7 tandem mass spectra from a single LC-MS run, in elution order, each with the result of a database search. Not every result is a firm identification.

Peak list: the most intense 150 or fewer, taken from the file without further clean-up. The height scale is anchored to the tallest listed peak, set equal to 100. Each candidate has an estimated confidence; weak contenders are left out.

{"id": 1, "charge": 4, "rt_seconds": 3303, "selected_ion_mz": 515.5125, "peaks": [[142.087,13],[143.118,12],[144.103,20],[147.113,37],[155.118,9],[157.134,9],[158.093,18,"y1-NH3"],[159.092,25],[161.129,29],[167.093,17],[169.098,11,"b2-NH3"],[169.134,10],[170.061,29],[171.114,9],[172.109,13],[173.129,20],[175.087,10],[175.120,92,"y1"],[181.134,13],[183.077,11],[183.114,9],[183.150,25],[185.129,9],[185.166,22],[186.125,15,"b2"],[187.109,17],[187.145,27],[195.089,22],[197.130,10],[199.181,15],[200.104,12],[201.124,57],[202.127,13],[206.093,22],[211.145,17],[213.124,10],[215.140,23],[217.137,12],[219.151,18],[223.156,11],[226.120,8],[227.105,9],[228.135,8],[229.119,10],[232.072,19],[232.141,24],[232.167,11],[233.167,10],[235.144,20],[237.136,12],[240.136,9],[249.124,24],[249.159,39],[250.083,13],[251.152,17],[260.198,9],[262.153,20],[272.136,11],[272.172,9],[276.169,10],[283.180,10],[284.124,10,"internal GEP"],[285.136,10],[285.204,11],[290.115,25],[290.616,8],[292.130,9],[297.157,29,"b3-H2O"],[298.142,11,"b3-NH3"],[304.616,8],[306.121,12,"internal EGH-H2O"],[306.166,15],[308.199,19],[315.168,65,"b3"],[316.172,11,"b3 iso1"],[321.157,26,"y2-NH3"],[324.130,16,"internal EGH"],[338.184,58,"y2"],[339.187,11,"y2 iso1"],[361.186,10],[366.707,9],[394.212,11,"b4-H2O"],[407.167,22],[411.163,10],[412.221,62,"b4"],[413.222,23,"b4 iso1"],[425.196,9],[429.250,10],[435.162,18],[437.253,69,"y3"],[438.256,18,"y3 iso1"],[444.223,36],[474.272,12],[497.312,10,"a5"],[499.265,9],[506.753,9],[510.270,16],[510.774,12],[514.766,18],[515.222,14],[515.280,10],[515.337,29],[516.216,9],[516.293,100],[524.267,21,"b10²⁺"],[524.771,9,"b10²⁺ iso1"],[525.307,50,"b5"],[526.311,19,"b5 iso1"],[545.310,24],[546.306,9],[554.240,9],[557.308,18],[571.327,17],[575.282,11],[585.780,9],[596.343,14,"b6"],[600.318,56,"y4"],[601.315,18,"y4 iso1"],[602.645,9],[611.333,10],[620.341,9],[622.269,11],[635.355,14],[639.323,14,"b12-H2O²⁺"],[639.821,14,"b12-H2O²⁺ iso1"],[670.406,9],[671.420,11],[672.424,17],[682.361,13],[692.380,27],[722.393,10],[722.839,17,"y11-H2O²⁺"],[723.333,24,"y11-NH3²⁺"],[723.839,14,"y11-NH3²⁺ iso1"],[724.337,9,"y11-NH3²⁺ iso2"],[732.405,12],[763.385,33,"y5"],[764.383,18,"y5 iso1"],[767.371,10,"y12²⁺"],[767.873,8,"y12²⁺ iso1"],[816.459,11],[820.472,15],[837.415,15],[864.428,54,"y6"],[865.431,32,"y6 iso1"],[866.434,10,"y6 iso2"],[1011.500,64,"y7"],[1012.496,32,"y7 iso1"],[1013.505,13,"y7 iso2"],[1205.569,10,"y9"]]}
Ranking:
1. KGEPIAQEGHFTYYVYR isolated at M+1 (very high, 99%)

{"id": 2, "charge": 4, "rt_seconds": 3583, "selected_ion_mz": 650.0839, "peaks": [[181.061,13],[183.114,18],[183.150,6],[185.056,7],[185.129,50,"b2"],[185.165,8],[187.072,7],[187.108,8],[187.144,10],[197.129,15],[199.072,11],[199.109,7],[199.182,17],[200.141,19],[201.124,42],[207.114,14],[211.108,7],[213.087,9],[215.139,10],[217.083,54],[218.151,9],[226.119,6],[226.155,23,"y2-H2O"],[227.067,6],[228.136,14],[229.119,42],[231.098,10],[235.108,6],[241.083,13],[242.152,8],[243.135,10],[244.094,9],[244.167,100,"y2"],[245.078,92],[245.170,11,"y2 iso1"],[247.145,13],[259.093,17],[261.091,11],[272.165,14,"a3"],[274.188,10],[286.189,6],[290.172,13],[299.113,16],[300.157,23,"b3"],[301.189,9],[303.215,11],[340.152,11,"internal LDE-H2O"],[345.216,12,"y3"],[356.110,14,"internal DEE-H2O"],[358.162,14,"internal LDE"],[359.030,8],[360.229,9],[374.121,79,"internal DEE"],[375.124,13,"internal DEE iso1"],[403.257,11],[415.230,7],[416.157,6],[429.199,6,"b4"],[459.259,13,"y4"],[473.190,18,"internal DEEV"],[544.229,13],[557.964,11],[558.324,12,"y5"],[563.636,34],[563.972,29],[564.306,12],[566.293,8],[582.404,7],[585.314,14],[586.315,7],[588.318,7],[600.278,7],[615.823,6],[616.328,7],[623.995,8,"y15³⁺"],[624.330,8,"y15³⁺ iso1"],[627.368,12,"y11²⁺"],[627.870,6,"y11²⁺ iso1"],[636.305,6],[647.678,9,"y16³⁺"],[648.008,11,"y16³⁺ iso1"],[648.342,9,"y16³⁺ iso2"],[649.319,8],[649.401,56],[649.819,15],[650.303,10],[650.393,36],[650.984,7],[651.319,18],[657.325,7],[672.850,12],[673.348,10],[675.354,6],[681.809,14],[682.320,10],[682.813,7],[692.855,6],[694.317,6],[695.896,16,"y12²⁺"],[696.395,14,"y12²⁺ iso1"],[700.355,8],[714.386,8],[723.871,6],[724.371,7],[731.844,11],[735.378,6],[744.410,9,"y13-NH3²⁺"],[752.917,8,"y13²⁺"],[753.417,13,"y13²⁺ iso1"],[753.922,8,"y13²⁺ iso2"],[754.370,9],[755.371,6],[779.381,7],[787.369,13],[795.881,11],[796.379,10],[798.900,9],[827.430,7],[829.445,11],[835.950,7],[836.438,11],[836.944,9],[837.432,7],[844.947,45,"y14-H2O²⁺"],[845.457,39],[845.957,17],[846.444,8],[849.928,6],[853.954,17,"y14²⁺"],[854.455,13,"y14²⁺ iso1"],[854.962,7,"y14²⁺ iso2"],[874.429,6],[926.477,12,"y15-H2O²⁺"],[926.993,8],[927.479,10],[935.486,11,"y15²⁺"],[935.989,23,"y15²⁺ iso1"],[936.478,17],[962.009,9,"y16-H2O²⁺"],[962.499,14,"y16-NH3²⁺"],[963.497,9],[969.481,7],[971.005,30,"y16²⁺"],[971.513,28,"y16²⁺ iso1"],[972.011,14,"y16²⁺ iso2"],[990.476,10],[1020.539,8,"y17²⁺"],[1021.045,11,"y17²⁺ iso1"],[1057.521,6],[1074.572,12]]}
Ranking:
1. ALDEEVAYW(+15.99)NHSERPLIVNTPK (high, 90%)

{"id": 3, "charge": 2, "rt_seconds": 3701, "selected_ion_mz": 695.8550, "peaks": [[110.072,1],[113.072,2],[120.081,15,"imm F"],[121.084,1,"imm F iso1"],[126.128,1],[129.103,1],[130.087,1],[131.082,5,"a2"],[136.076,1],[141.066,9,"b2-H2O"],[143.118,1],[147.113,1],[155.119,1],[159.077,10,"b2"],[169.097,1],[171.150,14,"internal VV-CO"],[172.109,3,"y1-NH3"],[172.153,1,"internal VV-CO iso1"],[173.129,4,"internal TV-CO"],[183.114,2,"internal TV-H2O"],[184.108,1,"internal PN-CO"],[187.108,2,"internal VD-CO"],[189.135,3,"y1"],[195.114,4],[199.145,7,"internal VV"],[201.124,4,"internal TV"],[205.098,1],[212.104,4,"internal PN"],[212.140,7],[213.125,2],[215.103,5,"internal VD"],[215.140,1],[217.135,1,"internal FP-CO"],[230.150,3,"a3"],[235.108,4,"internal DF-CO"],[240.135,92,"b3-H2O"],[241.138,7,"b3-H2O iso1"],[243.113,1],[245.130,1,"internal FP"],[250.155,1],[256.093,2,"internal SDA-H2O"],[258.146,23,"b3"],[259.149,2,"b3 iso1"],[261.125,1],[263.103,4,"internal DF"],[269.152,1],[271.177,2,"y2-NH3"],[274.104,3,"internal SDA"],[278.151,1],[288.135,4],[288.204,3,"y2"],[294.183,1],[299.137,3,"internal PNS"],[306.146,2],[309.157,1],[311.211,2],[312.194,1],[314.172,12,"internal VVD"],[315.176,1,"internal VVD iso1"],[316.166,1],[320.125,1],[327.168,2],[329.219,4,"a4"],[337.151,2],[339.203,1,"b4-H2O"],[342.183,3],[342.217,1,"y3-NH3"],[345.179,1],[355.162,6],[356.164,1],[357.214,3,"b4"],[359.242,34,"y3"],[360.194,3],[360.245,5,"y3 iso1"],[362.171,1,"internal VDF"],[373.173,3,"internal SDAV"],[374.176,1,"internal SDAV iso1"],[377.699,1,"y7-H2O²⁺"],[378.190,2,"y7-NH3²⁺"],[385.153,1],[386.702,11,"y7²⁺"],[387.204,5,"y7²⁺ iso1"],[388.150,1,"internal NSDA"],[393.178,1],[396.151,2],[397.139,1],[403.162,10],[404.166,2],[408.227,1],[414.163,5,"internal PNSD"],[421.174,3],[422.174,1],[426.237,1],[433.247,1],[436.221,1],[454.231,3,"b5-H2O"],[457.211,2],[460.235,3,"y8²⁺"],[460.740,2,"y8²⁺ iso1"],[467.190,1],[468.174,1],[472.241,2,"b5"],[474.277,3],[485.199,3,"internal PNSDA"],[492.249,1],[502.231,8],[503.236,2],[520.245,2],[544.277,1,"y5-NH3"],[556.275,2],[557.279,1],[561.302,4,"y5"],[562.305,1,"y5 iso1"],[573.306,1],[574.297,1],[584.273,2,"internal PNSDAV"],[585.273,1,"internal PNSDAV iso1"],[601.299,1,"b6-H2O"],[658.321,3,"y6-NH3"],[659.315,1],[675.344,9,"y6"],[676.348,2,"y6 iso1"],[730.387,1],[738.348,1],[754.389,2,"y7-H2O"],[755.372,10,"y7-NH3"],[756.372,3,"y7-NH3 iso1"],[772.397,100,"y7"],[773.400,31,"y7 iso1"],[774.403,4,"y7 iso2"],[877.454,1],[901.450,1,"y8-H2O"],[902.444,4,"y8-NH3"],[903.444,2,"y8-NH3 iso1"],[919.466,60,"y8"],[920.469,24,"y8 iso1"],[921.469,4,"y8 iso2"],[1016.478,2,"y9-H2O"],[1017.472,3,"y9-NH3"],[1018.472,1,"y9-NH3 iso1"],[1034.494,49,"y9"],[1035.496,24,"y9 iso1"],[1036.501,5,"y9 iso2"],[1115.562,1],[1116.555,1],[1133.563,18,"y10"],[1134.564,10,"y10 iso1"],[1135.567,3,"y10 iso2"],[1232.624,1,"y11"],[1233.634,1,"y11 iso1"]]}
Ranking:
1. GTVVDFPNSDAVR(+14.02) (high, 90%)

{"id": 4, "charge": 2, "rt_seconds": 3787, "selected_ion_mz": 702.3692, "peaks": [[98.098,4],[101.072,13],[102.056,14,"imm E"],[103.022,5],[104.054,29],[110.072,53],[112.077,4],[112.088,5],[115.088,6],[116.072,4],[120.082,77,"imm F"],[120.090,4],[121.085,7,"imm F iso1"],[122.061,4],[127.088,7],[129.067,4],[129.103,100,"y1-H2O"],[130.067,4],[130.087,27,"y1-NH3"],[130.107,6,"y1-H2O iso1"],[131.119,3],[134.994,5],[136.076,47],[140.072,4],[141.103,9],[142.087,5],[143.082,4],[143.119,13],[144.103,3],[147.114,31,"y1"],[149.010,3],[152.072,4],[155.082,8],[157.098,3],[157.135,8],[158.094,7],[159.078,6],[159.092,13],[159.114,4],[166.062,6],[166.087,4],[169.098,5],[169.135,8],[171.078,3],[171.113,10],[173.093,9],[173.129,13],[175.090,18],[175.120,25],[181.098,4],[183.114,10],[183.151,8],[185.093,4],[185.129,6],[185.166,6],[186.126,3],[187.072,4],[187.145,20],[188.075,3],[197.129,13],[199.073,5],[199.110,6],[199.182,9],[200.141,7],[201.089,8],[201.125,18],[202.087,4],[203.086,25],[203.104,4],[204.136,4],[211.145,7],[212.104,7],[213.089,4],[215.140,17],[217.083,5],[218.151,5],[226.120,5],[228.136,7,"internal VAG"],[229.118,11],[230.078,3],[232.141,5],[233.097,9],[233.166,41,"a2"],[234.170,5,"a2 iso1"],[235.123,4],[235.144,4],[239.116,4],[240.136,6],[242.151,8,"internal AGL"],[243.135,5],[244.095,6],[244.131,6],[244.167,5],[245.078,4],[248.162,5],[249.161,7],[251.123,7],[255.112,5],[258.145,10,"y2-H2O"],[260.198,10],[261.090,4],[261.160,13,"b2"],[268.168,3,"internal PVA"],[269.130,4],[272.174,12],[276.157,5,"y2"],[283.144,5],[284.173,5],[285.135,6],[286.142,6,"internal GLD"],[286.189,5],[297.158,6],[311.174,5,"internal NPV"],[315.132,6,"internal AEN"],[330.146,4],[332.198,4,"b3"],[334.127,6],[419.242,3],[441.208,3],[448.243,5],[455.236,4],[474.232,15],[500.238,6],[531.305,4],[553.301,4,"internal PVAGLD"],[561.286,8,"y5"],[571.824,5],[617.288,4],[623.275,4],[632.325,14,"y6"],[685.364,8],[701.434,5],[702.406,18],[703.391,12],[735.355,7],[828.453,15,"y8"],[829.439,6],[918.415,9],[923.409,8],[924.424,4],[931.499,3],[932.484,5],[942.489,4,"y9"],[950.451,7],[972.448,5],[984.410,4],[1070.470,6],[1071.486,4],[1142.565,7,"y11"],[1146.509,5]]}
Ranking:
1. FIAENPVAGLDEK isolated at M+1 (high, 90%)

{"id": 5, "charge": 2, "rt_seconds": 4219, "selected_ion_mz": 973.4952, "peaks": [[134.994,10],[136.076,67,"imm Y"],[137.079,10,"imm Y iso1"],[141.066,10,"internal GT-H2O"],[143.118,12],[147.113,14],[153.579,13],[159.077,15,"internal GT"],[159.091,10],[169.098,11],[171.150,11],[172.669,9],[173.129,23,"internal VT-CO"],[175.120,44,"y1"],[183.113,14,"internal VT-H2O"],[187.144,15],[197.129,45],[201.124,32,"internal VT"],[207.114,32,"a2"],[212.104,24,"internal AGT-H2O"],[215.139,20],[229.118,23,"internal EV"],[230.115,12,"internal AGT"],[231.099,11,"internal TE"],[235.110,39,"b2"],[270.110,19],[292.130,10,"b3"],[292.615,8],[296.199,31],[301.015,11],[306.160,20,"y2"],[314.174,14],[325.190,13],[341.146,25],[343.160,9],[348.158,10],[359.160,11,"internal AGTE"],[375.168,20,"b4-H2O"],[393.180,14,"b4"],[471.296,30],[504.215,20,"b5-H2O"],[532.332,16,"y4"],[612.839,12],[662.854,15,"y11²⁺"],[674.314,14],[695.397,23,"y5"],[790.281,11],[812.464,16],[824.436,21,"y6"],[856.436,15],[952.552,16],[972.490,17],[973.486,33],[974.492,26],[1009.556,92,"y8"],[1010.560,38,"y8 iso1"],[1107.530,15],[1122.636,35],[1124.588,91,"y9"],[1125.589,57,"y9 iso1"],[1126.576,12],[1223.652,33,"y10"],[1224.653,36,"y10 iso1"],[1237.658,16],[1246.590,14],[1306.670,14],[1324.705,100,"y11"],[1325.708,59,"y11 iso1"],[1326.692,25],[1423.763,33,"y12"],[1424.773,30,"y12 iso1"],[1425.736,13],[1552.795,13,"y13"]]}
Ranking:
1. YAGTEVTVDGKEYLIMR isolated at M+1 (very high, 99%)

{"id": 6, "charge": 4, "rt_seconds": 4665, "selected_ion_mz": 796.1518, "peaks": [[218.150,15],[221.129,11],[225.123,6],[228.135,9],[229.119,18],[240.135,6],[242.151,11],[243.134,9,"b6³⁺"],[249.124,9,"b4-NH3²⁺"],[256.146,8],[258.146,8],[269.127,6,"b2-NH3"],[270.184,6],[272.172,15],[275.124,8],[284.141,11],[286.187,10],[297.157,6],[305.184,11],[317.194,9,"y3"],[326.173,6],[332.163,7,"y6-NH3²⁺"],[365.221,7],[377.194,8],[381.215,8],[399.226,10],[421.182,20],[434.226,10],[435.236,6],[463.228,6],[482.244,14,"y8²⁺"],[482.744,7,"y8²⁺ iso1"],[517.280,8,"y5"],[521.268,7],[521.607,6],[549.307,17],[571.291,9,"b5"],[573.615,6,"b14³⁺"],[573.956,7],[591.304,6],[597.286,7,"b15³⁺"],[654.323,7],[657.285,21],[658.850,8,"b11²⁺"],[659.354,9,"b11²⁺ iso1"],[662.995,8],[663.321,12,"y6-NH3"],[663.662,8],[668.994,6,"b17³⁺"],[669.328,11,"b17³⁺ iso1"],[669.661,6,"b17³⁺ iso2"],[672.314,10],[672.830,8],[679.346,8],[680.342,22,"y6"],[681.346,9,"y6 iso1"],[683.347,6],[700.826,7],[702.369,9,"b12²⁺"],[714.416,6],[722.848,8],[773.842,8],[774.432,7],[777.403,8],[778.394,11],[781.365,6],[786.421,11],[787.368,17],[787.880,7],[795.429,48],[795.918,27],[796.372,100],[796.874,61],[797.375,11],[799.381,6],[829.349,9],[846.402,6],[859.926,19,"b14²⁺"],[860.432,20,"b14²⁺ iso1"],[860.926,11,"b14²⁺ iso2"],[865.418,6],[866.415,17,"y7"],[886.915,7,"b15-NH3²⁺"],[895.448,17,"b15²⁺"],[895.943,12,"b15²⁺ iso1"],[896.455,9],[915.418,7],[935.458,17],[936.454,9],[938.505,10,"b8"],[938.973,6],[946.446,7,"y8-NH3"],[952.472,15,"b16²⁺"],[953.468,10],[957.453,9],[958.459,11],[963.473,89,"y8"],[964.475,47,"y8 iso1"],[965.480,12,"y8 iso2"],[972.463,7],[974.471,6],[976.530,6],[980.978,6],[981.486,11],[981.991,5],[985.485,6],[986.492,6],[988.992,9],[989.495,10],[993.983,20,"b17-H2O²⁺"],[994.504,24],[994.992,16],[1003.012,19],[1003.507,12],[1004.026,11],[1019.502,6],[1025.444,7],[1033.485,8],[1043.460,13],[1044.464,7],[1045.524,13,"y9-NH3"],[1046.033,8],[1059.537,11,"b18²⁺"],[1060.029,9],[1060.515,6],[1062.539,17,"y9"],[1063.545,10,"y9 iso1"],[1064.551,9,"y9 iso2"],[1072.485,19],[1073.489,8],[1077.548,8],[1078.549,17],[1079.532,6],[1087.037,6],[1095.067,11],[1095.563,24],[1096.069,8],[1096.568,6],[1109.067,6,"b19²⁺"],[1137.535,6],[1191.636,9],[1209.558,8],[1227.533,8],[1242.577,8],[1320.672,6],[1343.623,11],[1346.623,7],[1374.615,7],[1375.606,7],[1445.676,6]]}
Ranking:
1. EREVGRPNHLQSWEANTIVPWYAEAAR isolated at M+2 (moderate, 70%)
2. EREVGRPNHIQSWEANTIVPWYAEAAR isolated at M+2 (very low, 25%)

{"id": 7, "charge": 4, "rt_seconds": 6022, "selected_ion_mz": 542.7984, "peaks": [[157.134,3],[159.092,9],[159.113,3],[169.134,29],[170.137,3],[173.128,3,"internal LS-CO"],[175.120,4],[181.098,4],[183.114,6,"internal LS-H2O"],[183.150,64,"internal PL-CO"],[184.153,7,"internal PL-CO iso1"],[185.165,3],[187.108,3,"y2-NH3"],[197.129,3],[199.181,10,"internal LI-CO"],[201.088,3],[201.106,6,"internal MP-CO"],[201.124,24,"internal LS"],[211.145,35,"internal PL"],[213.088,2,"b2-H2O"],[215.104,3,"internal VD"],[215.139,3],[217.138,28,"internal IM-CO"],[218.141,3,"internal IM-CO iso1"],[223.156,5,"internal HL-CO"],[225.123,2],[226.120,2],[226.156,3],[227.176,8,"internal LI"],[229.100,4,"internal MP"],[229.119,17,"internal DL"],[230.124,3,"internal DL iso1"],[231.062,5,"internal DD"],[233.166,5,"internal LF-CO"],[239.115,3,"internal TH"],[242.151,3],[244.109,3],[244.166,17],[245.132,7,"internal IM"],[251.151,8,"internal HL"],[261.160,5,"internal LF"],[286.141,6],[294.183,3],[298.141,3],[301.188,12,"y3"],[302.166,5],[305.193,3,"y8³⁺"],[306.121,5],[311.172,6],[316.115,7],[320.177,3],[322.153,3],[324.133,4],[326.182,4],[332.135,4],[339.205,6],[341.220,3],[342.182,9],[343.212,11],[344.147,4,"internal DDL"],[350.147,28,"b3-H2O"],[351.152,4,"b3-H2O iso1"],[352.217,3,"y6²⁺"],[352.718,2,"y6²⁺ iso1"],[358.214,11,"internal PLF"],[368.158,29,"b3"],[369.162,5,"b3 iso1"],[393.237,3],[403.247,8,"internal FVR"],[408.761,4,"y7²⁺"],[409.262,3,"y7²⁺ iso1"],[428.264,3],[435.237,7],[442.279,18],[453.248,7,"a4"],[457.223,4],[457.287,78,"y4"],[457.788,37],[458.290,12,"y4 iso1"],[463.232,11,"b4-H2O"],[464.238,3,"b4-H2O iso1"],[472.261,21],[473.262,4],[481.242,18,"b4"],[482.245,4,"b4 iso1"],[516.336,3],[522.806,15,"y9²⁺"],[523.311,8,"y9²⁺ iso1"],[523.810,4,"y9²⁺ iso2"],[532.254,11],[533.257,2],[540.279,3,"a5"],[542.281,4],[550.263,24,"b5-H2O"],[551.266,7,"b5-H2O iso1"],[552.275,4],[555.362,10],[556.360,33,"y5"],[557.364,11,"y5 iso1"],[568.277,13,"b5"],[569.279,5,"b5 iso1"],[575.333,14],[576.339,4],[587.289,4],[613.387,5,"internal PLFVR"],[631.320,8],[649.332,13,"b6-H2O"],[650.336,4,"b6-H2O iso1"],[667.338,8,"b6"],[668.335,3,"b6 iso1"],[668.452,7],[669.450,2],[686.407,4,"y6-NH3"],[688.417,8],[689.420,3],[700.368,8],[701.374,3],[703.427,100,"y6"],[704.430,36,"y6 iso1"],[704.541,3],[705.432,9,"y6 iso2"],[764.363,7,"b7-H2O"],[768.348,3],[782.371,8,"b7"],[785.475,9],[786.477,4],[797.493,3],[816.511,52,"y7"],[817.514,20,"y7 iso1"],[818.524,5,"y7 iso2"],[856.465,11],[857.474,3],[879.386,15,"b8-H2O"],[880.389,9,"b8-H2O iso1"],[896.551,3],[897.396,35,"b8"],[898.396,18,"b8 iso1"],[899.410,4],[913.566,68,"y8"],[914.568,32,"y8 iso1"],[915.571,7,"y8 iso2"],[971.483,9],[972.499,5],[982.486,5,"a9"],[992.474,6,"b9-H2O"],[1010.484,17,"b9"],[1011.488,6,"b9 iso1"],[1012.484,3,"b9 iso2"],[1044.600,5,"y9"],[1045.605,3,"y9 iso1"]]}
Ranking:
1. ETHLSVDDLIMPLFVRPGK isolated at M+1 (very high, 99%)

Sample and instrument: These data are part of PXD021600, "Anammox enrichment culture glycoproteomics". The study covers Candidatus Kuenenia stuttgartensis and Candidatus Brocadia sapporoensis. Sample details: material: enrichment culture biomass. The proteins were cleaved with trypsin. The instrument in this experiment was Q Exactive; ions were fragmented by HCD.